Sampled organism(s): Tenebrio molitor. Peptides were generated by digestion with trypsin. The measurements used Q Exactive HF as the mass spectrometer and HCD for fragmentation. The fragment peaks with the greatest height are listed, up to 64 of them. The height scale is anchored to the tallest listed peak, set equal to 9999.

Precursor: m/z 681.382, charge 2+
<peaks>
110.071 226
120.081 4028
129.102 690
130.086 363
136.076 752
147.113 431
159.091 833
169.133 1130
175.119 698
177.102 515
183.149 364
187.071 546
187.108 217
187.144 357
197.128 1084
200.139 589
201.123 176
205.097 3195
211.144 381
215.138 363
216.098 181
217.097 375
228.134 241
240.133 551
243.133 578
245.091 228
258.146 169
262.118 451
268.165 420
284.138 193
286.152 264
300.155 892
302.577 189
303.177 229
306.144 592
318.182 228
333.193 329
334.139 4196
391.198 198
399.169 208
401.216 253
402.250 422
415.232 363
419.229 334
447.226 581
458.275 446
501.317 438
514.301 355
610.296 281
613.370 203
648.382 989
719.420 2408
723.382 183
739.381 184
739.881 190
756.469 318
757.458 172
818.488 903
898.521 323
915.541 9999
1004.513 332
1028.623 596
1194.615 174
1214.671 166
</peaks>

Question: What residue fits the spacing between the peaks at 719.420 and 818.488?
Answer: Delta = 99.068; match: valine (V) (residue mass 99.068).

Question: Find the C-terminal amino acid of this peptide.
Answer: R = arginine.

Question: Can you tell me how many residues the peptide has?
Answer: Number of residues: 12.

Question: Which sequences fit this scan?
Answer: FGELPVAFVVQR (confidence 0.99)

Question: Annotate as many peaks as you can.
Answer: 915.541 -> y(8), 334.139 -> b(3), 120.081 -> imm(F), 205.097 -> b(2), 719.420 -> y(6), 169.133 -> internal-PV-CO, 197.128 -> internal-PV, 648.382 -> y(5), 818.488 -> y(7), 300.155 -> internal-GEL, 175.119 -> y(1), 1028.623 -> y(9), 306.144 -> a(3), 200.139 -> internal-VQ-CO, 447.226 -> b(4), 243.133 -> internal-EL, 187.071 -> internal-GE, 177.102 -> a(2), 458.275 -> y(8)²⁺, 501.317 -> y(4), 402.250 -> y(3), 268.165 -> internal-PVA, 211.144 -> internal-LP, 183.149 -> internal-LP-CO, 415.232 -> internal-PVAF, 215.138 -> internal-EL-CO, 514.301 -> internal-PVAFV, 419.229 -> a(4), 898.521 -> y(8)-NH3, 286.152 -> y(2)-NH3, 228.134 -> internal-VQ, 303.177 -> y(2), 318.182 -> internal-VAF, 613.370 -> internal-PVAFVV

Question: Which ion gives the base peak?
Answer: m/z 915.541: y(8), the last 8 residues (PVAFVVQR), charge 1+.